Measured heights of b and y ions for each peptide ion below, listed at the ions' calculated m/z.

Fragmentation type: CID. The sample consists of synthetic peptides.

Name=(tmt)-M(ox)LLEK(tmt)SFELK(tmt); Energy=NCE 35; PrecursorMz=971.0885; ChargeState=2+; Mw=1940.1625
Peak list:
376.276 -- 66 "y1"
377.206 -- 18 "b1"
426.755 -- 21 "y5^2"
489.360 -- 100 "y2"
490.290 -- 24 "b2"
545.341 -- 2 "b5^2"
588.857 -- 4 "b6^2"
603.374 -- 14 "b3"
605.384 -- 64 "y6^2"
618.402 -- 26 "y3"
662.391 -- 2 "b7^2"
669.905 -- 25 "y7^2"
726.447 -- 10 "y8^2"
726.912 -- 27 "b8^2"
732.416 -- 24 "b4"
765.471 -- 36 "y4"
783.454 -- 59 "b9^2"
852.503 -- 78 "y5"
1089.674 -- 20 "b5"
1176.706 -- 8 "b6"
1209.761 -- 85 "y6"
1323.775 -- 13 "b7"
1338.803 -- 43 "y7"
1451.887 -- 31 "y8"
1452.817 -- 53 "b8"
1564.971 -- 24 "y9"
1565.901 -- 43 "b9"

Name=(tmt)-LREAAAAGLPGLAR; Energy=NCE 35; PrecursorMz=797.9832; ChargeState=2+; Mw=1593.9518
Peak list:
342.214 -- 4 "y7^2"
343.254 -- 11 "b1"
359.240 -- 2 "y3"
416.262 -- 4 "y4"
456.777 -- 32 "b7^2"
484.288 -- 2 "y11^2"
485.288 -- 17 "b8^2"
499.355 -- 19 "b2"
513.314 -- 30 "y5"
541.830 -- 36 "b9^2"
548.809 -- 2 "y12^2"
590.356 -- 9 "b10^2"
618.867 -- 57 "b11^2"
626.398 -- 15 "y6"
626.860 -- 19 "y13^2"
628.398 -- 19 "b3"
675.409 -- 45 "b12^2"
683.420 -- 23 "y7"
699.435 -- 13 "b4"
710.927 -- 40 "b13^2"
754.457 -- 25 "y8"
770.472 -- 17 "b5"
825.494 -- 17 "y9"
841.509 -- 9 "b6"
896.531 -- 23 "y10"
912.546 -- 13 "b7"
967.568 -- 55 "y11"
969.568 -- 32 "b8"
1082.652 -- 100 "b9"
1096.611 -- 55 "y12"
1236.726 -- 13 "b11"
1252.712 -- 2 "y13"
1349.810 -- 8 "b12"
1420.847 -- 57 "b13"

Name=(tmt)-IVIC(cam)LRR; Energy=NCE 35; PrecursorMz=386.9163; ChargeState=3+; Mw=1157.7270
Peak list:
175.119 -- 42 "y1"
222.656 -- 9 "y3^2"
302.671 -- 8 "y4^2"
331.220 -- 5 "y2"
343.254 -- 27 "b1"
359.213 -- 7 "y5^2"
408.747 -- 22 "y6^2"
442.323 -- 100 "b2"
444.304 -- 9 "y3"
492.815 -- 87 "b6^2"
555.407 -- 39 "b3"
604.335 -- 8 "y4"
715.437 -- 8 "b4"
717.419 -- 2 "y5"
828.521 -- 6 "b5"

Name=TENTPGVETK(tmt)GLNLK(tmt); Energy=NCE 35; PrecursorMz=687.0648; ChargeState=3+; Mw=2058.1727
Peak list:
231.098 -- 5 "b2"
345.140 -- 2 "b3"
376.276 -- 11 "y1"
446.188 -- 12 "b4"
489.360 -- 5 "y2"
565.887 -- 4 "y6^2"
600.262 -- 2 "b6"
603.403 -- 14 "y3"
616.411 -- 19 "y7^2"
643.843 -- 12 "b10^2"
672.354 -- 19 "b11^2"
680.932 -- 21 "y8^2"
716.487 -- 2 "y4"
728.896 -- 12 "b12^2"
730.466 -- 4 "y9^2"
758.977 -- 9 "y10^2"
773.508 -- 12 "y5"
785.917 -- 4 "b13^2"
807.503 -- 100 "y11^2"
828.373 -- 4 "b8"
842.459 -- 7 "b14^2"
858.027 -- 11 "y12^2"
915.048 -- 16 "y13^2"

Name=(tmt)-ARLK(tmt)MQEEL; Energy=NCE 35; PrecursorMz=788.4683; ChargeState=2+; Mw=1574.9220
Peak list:
301.207 -- 1 "b1"
457.308 -- 3 "b2"
464.329 -- 5 "b4^2"
529.849 -- 5 "b5^2"
570.393 -- 2 "b3"
593.878 -- 19 "b6^2"
638.368 -- 2 "y8^2"
658.400 -- 59 "b7^2"
722.921 -- 100 "b8^2"
927.650 -- 1 "b4"
1006.544 -- 4 "y6"
1058.691 -- 2 "b5"
1119.628 -- 6 "y7"
1186.750 -- 2 "b6"

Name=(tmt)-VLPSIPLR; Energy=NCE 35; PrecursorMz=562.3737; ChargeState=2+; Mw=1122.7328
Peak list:
175.119 -- 13 "y1"
329.239 -- 60 "b1"
385.256 -- 12 "y3"
398.258 -- 2 "y7^2"
442.323 -- 59 "b2"
498.340 -- 3 "y4"
539.375 -- 2 "b3"
585.372 -- 4 "y5"
626.407 -- 23 "b4"
682.425 -- 100 "y6"
739.492 -- 61 "b5"
795.509 -- 67 "y7"
836.544 -- 3 "b6"
949.628 -- 24 "b7"

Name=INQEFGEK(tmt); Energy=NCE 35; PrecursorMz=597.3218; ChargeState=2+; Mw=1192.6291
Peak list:
228.134 -- 6 "b2"
355.208 -- 6 "y4^2"
356.193 -- 14 "b3"
376.276 -- 69 "y1"
483.758 -- 52 "y6^2"
485.235 -- 39 "b4"
505.318 -- 22 "y2"
540.780 -- 21 "y7^2"
562.340 -- 100 "y3"
632.304 -- 28 "b5"
689.325 -- 6 "b6"
709.408 -- 76 "y4"
818.368 -- 16 "b7"
838.451 -- 34 "y5"
966.509 -- 13 "y6"

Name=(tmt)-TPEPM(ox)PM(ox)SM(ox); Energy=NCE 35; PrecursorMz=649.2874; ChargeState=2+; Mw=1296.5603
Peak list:
253.085 -- 6 "y2"
331.218 -- 12 "b1"
497.173 -- 77 "y4"
557.313 -- 65 "b3"
741.262 -- 55 "y6"
801.401 -- 100 "b5"
967.357 -- 17 "y8"
1045.490 -- 15 "b7"
1132.522 -- 7 "b8"

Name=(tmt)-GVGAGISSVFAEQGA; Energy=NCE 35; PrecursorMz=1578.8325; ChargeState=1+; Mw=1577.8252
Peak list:
443.282 -- 2 "b3"
514.319 -- 11 "b4"
571.340 -- 24 "b5"
622.283 -- 2 "y6"
684.424 -- 36 "b6"
771.456 -- 29 "b7"
858.488 -- 43 "b8"
957.557 -- 64 "b9"
1104.625 -- 84 "b10"
1175.662 -- 70 "b11"
1193.580 -- 3 "y13"
1304.705 -- 100 "b12"
1432.763 -- 80 "b13"
1489.785 -- 30 "b14"

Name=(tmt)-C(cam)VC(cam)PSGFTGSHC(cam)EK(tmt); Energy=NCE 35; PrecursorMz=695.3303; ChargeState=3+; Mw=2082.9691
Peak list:
253.163 -- 2 "y2^2"
333.178 -- 1 "y3^2"
376.276 -- 25 "y1"
390.201 -- 7 "b1"
401.708 -- 25 "y4^2"
473.734 -- 13 "y6^2"
489.269 -- 10 "b2"
505.318 -- 39 "y2"
524.258 -- 15 "y7^2"
597.792 -- 14 "y8^2"
626.303 -- 10 "y9^2"
649.300 -- 31 "b3"
665.349 -- 100 "y3"
669.819 -- 27 "y10^2"
710.321 -- 11 "b11^2"
718.346 -- 19 "y11^2"
746.353 -- 3 "b4"
790.336 -- 15 "b12^2"
798.361 -- 11 "y12^2"
802.408 -- 21 "y4"
833.385 -- 10 "b5"
847.895 -- 8 "y13^2"
854.858 -- 14 "b13^2"
889.440 -- 12 "y5"
890.406 -- 24 "b6"
946.461 -- 17 "y6"
1037.475 -- 16 "b7"
1047.509 -- 11 "y7"
1138.522 -- 6 "b8"
1194.578 -- 1 "y8"
1195.544 -- 8 "b9"
1251.599 -- 1 "y9"
1282.576 -- 11 "b10"
1419.635 -- 1 "b11"
1435.684 -- 3 "y11"

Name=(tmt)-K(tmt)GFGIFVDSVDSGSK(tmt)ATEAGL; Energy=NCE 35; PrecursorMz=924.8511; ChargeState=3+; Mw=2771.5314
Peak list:
396.263 -- 2 "b3^2"
424.773 -- 6 "b4^2"
459.777 -- 2 "y7^2"
481.315 -- 10 "b5^2"
490.251 -- 2 "y5"
503.293 -- 2 "y8^2"
531.803 -- 3 "y9^2"
554.850 -- 19 "b6^2"
561.288 -- 3 "y6"
575.319 -- 2 "y10^2"
587.428 -- 8 "b1"
604.384 -- 17 "b7^2"
632.833 -- 4 "y11^2"
644.450 -- 3 "b2"
661.897 -- 100 "b8^2"
682.367 -- 4 "y12^2"
705.413 -- 33 "b9^2"
725.883 -- 6 "y13^2"
754.948 -- 17 "b10^2"
783.396 -- 8 "y14^2"
791.518 -- 7 "b3"
812.461 -- 46 "b11^2"
832.931 -- 35 "y15^2"
848.539 -- 15 "b4"
855.977 -- 19 "b12^2"
884.488 -- 14 "b13^2"
906.465 -- 15 "y16^2"
961.624 -- 9 "b5"
963.007 -- 3 "y17^2"
991.518 -- 2 "y18^2"
1005.578 -- 8 "y8"
1062.599 -- 12 "y9"
1065.052 -- 10 "y19^2"
1093.562 -- 3 "y20^2"
1106.633 -- 9 "b15^2"
1108.692 -- 9 "b6"
1142.151 -- 7 "b16^2"
1149.631 -- 28 "y10"
1192.675 -- 7 "b17^2"
1207.760 -- 8 "b7"
1257.196 -- 8 "b18^2"
1264.658 -- 25 "y11"
1292.715 -- 2 "b19^2"
1321.226 -- 4 "b20^2"
1322.787 -- 6 "b8"
1363.727 -- 3 "y12"
1409.819 -- 2 "b9"
1450.759 -- 14 "y13"
1508.888 -- 1 "b10"
1565.786 -- 3 "y14"
1623.915 -- 2 "b11"
1664.854 -- 1 "y15"

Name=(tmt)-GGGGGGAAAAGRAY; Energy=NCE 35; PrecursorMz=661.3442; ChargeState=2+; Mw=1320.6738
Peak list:
253.118 -- 3 "y2"
287.192 -- 4 "b1"
344.213 -- 3 "b2"
401.235 -- 4 "b3"
458.256 -- 4 "b4"
466.241 -- 6 "y4"
515.278 -- 5 "b5"
535.289 -- 100 "b12^2"
537.278 -- 8 "y5"
570.807 -- 24 "b13^2"
572.299 -- 14 "b6"
608.315 -- 15 "y6"
643.336 -- 32 "b7"
679.352 -- 7 "y7"
714.373 -- 35 "b8"
750.389 -- 2 "y8"
785.410 -- 38 "b9"
807.411 -- 4 "y9"
856.447 -- 27 "b10"
864.432 -- 5 "y10"
913.469 -- 10 "b11"
921.454 -- 5 "y11"
978.475 -- 5 "y12"
1035.497 -- 8 "y13"

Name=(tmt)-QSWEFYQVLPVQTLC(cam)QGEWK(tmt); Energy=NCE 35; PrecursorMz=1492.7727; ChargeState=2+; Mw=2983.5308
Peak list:
445.261 -- 1 "b2"
562.355 -- 7 "y2"
631.340 -- 3 "b3"
691.398 -- 1 "y3"
748.419 -- 6 "y4"
760.383 -- 16 "b4"
876.478 -- 3 "y5"
907.451 -- 16 "b5"
1036.508 -- 10 "y6"
1070.514 -- 16 "b6"
1149.592 -- 6 "y7"
1198.573 -- 38 "b7"
1250.640 -- 12 "y8"
1270.646 -- 2 "y18^2"
1297.641 -- 58 "b8"
1378.699 -- 10 "y9"
1410.725 -- 76 "b9"
1477.767 -- 1 "y10"
1574.820 -- 100 "y11"
1606.847 -- 5 "b11"
1687.904 -- 34 "y12"
1734.905 -- 3 "b12"
1786.972 -- 10 "y13"
1835.953 -- 1 "b13"
1915.031 -- 7 "y14"
1949.037 -- 2 "b14"